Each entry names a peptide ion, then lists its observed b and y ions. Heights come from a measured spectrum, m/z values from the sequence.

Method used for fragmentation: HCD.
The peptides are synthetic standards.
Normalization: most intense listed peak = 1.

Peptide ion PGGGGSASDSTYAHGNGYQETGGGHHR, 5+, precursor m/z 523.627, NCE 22
pic 175.119 / 0.05 [y1] | pic 269.124 / 0.03 [b4] | pic 310.654 / 0.04 [y6++] | pic 312.178 / 0.02 [y2] |
pic 326.146 / 0.08 [b5] | pic 326.822 / 0.04 [y9+++] | pic 361.178 / 0.08 [y7++] | pic 413.178 / 0.26 [b6] |
pic 425.699 / 0.10 [y8++] | pic 484.215 / 0.35 [b7] | pic 489.729 / 0.19 [y9++] | pic 502.891 / 0.06 [y14+++] |
pic 526.570 / 0.11 [y15+++] | pic 571.247 / 0.07 [b8] | pic 580.924 / 0.45 [y16+++] | pic 614.607 / 0.47 [y17+++] |
pic 620.301 / 0.05 [y6] | pic 643.618 / 1.00 [y18+++] | pic 681.960 / 0.78 [y19+++] | pic 685.303 / 0.07 [y13++] |
pic 686.274 / 0.12 [b9] | pic 710.971 / 0.59 [y20+++] | pic 737.303 / 0.06 [b17++] | pic 789.351 / 0.04 [y15++]

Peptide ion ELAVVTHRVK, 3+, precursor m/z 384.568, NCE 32
pic 147.113 / 0.12 [y1] | pic 243.134 / 0.03 [b2] | pic 246.181 / 0.03 [y2] | pic 270.174 / 0.35 [y4++] |
pic 320.698 / 0.66 [y5++] | pic 370.232 / 0.70 [y6++] | pic 402.282 / 0.17 [y3] | pic 413.239 / 0.01 [b4] |
pic 419.767 / 0.27 [y7++] | pic 455.285 / 0.35 [y8++] | pic 511.827 / 0.03 [y9++] | pic 539.341 / 0.51 [y4] |
pic 640.389 / 1.00 [y5] | pic 739.457 / 0.59 [y6] | pic 838.526 / 0.03 [y7]

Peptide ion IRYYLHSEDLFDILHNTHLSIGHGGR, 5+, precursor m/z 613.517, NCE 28
pic 175.119 / 0.05 [y1] | pic 213.614 / 0.20 [y4++] | pic 217.132 / 0.06 [b3++] | pic 242.125 / 0.19 [y5++] |
pic 289.162 / 0.22 [y3] | pic 298.663 / 0.07 [b4++] | pic 298.667 / 0.07 [y6++] | pic 342.183 / 0.12 [y7++] |
pic 398.725 / 0.20 [y8++] | pic 423.735 / 0.44 [b6++] | pic 426.221 / 0.22 [y4] | pic 429.222 / 0.37 [y12+++] |
pic 466.916 / 0.15 [y13+++] | pic 467.251 / 0.33 [b7++] | pic 467.254 / 0.33 [y9++] | pic 483.242 / 0.68 [y5] |
pic 504.611 / 0.46 [y14+++] | pic 517.778 / 0.12 [y10++] | pic 531.772 / 0.09 [b8++] | pic 542.953 / 0.05 [y15+++] |
pic 574.800 / 0.37 [y11++] | pic 589.285 / 0.33 [b9++] | pic 591.976 / 0.13 [y16+++] | pic 596.319 / 0.49 [b4] |
pic 596.326 / 0.49 [y6] | pic 629.671 / 0.08 [y17+++] | pic 639.328 / 0.22 [b15+++] | pic 643.329 / 0.70 [y12++] |
pic 645.828 / 0.22 [b10++] | pic 668.013 / 0.13 [y18+++] | pic 677.343 / 0.05 [b16+++] | pic 683.358 / 0.47 [y7] |
pic 699.871 / 0.25 [y13++] | pic 709.403 / 0.40 [b5] | pic 711.025 / 0.23 [b17+++] | pic 711.027 / 0.23 [y19+++] |
pic 719.362 / 0.09 [b11++] | pic 740.038 / 0.40 [y20+++] | pic 756.413 / 0.09 [y14++] | pic 756.711 / 0.25 [b18+++] |
pic 776.875 / 1.00 [b12++] | pic 794.406 / 0.09 [b19+++] | pic 796.442 / 0.12 [y8] | pic 813.927 / 0.11 [y15++] |
pic 823.417 / 0.13 [b20+++] | pic 823.419 / 0.13 [y22+++] | pic 833.417 / 0.30 [b13++] | pic 846.462 / 0.09 [b6] |
pic 887.461 / 0.08 [y16++] | pic 889.959 / 0.07 [b14++]

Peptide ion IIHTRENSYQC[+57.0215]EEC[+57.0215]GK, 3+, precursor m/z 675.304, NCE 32
pic 147.113 / 0.10 [y1] | pic 204.134 / 0.11 [y2] | pic 227.175 / 0.11 [b2] | pic 364.165 / 0.21 [y3] |
pic 364.234 / 0.12 [b3] | pic 432.738 / 0.04 [b7++] | pic 476.254 / 0.07 [b8++] | pic 493.208 / 0.10 [y4] |
pic 621.815 / 0.08 [b10++] | pic 622.250 / 0.07 [y5] | pic 766.352 / 0.07 [b12++] | pic 782.281 / 0.29 [y6] |
pic 830.838 / 0.41 [y13++] | pic 899.368 / 1.00 [y14++] | pic 910.339 / 0.14 [y7] | pic 955.910 / 0.16 [y15++]

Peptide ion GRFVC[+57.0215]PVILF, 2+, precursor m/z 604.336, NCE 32
pic 166.086 / 0.26 [y1] | pic 214.130 / 0.01 [b2] | pic 279.170 / 0.38 [y2] | pic 310.652 / 0.09 [b5++] |
pic 359.179 / 0.23 [b6++] | pic 361.198 / 0.01 [b3] | pic 392.254 / 0.01 [y3] | pic 408.713 / 0.28 [b7++] |
pic 460.267 / 0.06 [b4] | pic 465.255 / 0.10 [b8++] | pic 521.797 / 0.02 [b9++] | pic 588.376 / 0.01 [y5] |
pic 620.297 / 0.41 [b5] | pic 717.350 / 0.01 [b6] | pic 816.419 / 0.88 [b7] | pic 929.503 / 1.00 [b8] |
pic 1042.587 / 0.16 [b9]

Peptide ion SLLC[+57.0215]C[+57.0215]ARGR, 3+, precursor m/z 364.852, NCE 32
pic 175.119 / 1.00 [y1] | pic 201.123 / 0.14 [b2] | pic 232.140 / 0.11 [y2] | pic 310.158 / 0.06 [y5++] |
pic 390.174 / 0.60 [y6++] | pic 446.716 / 0.97 [y7++] | pic 503.258 / 0.08 [y8++]

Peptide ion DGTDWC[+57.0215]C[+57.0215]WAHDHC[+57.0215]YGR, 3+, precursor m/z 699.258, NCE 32
pic 173.056 / 0.22 [b2] | pic 175.119 / 0.09 [y1] | pic 232.140 / 0.07 [y2] | pic 274.103 / 0.13 [b3] |
pic 346.650 / 0.06 [y5++] | pic 389.130 / 0.13 [b4] | pic 395.204 / 0.10 [y3] | pic 404.164 / 0.05 [y6++] |
pic 472.693 / 0.26 [y7++] | pic 508.212 / 0.19 [y8++] | pic 555.234 / 0.21 [y4] | pic 575.210 / 0.04 [b5] |
pic 601.251 / 0.22 [y9++] | pic 681.267 / 0.57 [y10++] | pic 692.293 / 0.43 [y5] | pic 761.282 / 1.00 [y11++] |
pic 807.320 / 0.31 [y6] | pic 854.322 / 0.58 [y12++] | pic 911.835 / 0.43 [y13++] | pic 944.379 / 0.30 [y7] |
pic 962.359 / 0.06 [y14++] | pic 1015.416 / 0.20 [y8] | pic 1201.496 / 0.08 [y9] | pic 1361.526 / 0.05 [y10] |
pic 1521.557 / 0.01 [y11]

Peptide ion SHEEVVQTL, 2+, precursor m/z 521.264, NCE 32
pic 132.102 / 0.23 [y1] | pic 225.098 / 0.29 [b2] | pic 233.150 / 0.45 [y2] | pic 291.630 / 0.01 [b5++] |
pic 341.164 / 0.04 [b6++] | pic 354.141 / 0.16 [b3] | pic 361.208 / 0.02 [y3] | pic 405.193 / 0.01 [b7++] |
pic 455.717 / 0.03 [b8++] | pic 483.183 / 0.44 [b4] | pic 582.252 / 1.00 [b5] | pic 681.320 / 0.61 [b6] |
pic 809.379 / 0.19 [b7] | pic 910.427 / 0.03 [b8]

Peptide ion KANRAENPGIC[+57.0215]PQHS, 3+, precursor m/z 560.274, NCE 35
pic 106.050 / 0.20 [y1] | pic 200.139 / 0.04 [b2] | pic 234.614 / 0.04 [y4++] | pic 235.645 / 0.02 [b4++] |
pic 243.109 / 1.00 [y2] | pic 314.629 / 0.08 [y5++] | pic 335.685 / 0.20 [b6++] | pic 371.167 / 0.10 [y3] |
pic 371.171 / 0.10 [y6++] | pic 392.707 / 0.25 [b7++] | pic 441.233 / 0.15 [b8++] | pic 448.208 / 0.42 [y8++] |
pic 468.220 / 0.74 [y4] | pic 469.744 / 0.65 [b9++] | pic 526.286 / 0.27 [b10++] | pic 541.320 / 0.03 [b5] |
pic 606.301 / 0.24 [b11++] | pic 628.251 / 0.46 [y5] | pic 654.828 / 0.02 [b12++] | pic 670.363 / 0.19 [b6] |
pic 718.857 / 0.07 [b13++] | pic 740.341 / 0.05 [y13++] | pic 741.335 / 0.12 [y6] | pic 775.860 / 0.19 [y14++] |
pic 784.406 / 0.66 [b7] | pic 798.356 / 0.25 [y7] | pic 895.409 / 0.22 [y8] | pic 938.480 / 0.18 [b9] |
pic 1051.564 / 0.09 [b10] | pic 1211.595 / 0.02 [b11]

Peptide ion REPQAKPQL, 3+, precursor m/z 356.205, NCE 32
pic 132.102 / 0.17 [y1] | pic 260.160 / 0.03 [y2] | pic 286.151 / 1.00 [b2] | pic 355.701 / 0.01 [b6++] |
pic 357.213 / 0.29 [y3] | pic 383.204 / 0.10 [b3] | pic 404.227 / 0.04 [b7++] | pic 485.308 / 0.02 [y4] |
pic 511.262 / 0.14 [b4] | pic 556.345 / 0.04 [y5] | pic 582.299 / 0.26 [b5] | pic 710.394 / 0.06 [b6]

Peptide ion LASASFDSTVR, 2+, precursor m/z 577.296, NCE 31
pic 175.119 / 0.07 [y1] | pic 185.128 / 0.29 [b2] | pic 272.160 / 0.09 [b3] | pic 343.198 / 0.02 [b4] |
pic 375.235 / 0.03 [y3] | pic 406.201 / 0.02 [y7++] | pic 462.267 / 0.08 [y4] | pic 485.235 / 0.03 [y9++] |
pic 577.298 / 1.00 [b6] | pic 724.362 / 0.20 [y6] | pic 811.394 / 0.42 [y7] | pic 882.432 / 0.16 [y8] |
pic 969.464 / 0.54 [y9] | pic 1040.501 / 0.13 [y10]

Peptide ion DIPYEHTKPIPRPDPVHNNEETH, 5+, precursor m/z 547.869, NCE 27
pic 129.066 / 0.04 [y2++] | pic 156.077 / 1.00 [y1] | pic 229.118 / 0.73 [b2] | pic 257.124 / 0.22 [y2] |
pic 372.151 / 0.09 [y6++] | pic 386.167 / 0.04 [y3] | pic 440.681 / 0.28 [y7++] | pic 538.741 / 0.99 [y9++] |
pic 541.269 / 0.18 [b9++] | pic 552.269 / 0.05 [y14+++] | pic 584.620 / 0.38 [y15+++] | pic 586.305 / 0.05 [b15+++] |
pic 627.318 / 0.60 [y16+++] | pic 629.253 / 0.10 [y5] | pic 661.001 / 0.09 [y17+++] | pic 665.015 / 0.08 [b17+++] |
pic 706.687 / 0.18 [y18+++] | pic 743.295 / 0.22 [y6] | pic 749.702 / 0.22 [y19+++] | pic 771.358 / 0.10 [y13++] |
pic 804.056 / 0.07 [y20+++] | pic 876.427 / 0.15 [y15++] | pic 880.354 / 0.06 [y7]